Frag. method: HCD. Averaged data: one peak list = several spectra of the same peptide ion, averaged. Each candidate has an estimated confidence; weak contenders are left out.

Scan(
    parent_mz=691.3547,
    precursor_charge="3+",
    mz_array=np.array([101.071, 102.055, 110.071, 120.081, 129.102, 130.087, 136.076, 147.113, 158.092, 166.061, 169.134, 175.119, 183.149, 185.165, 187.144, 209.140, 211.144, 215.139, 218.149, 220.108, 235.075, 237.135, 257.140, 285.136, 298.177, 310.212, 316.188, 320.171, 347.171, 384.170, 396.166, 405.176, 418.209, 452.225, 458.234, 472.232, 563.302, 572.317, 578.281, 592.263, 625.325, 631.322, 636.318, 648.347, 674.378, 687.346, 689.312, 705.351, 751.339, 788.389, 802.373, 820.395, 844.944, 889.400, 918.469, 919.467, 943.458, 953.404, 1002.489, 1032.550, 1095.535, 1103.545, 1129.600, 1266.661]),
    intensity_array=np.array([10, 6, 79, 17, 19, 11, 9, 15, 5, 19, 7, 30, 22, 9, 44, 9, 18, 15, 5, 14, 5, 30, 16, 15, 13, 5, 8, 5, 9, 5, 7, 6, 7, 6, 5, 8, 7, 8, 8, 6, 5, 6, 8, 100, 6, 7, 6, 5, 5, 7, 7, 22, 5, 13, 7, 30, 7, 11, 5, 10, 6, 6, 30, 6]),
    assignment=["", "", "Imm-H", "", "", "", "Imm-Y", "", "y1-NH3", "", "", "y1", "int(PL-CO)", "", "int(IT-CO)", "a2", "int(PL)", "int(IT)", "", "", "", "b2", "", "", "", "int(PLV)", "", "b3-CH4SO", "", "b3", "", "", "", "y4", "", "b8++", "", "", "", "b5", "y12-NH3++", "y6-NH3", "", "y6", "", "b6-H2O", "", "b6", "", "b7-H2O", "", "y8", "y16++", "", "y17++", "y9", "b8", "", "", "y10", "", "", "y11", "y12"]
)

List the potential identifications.
VHM[+15.9949]AHITHPLVGDPVYGGR (99%)

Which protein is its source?
Ribosomal large subunit pseudouridine synthase D (rluD, P33643), residues 238 to 256.